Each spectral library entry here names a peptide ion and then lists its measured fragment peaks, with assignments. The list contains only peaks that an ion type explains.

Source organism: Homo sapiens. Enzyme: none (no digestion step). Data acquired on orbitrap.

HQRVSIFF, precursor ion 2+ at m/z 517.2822
120.081[100.0] "immonium F"
166.086[30.4] "y1"
693.416[30.1] "a6"
110.071[22.1] "immonium H"
304.667[14.4] "b5(2+)"
608.324[12.2] "b5"
721.411[8.7] "b6"
590.316[7.1] "b5-18"
896.500[7.1] "y7"
295.662[5.0] "b5-18(2+)"
422.226[3.6] "b3"
768.441[3.5] "y6"
313.154[3.3] "y2"
580.331[3.2] "a5"
Posterior probability: 99%